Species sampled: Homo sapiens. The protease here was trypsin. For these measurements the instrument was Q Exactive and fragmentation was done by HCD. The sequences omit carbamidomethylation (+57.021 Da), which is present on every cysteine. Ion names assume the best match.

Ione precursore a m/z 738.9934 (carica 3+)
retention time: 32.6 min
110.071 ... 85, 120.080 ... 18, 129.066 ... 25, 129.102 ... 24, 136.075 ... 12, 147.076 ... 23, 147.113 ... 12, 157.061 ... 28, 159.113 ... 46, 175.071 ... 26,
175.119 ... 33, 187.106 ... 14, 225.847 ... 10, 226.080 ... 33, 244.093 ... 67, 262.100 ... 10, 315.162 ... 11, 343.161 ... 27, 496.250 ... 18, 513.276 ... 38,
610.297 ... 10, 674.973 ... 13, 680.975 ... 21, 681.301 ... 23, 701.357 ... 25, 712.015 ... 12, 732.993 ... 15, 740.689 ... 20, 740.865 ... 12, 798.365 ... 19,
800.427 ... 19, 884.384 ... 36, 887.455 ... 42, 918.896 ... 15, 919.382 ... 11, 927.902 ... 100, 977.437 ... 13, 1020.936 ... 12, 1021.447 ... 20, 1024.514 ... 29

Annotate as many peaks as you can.
imm. H: 110.07
imm. F: 120.08
a2: 147.08
b2-H2O: 157.06
internal SV-CO: 159.11
b2: 175.07
y1: 175.12
internal SV: 187.11
b3-H2O: 244.09
b3: 262.10
b4-H2O: 343.16
y5-NH3: 496.25
y5: 513.28
y7: 701.36
p-H2O^3: 732.99
y15^2: 798.37
y8: 800.43
y17^2: 884.38
y9: 887.46
y18-H2O^2: 918.90
y18-NH3^2: 919.38
y18^2: 927.90
y19^2: 977.44
b21^2: 1020.94
y10: 1024.51

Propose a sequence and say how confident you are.
SSSVSGDFDDGHHSVSTPGPSR
P(correct): 0.99

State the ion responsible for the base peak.
Peak m/z 927.902 -> y18^2: the last 18 residues (SGDFDDGHHSVSTPGPSR), charge 2+.

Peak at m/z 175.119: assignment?
m/z 175.119 is identified as y1, representing the last residue (R), charge 1+.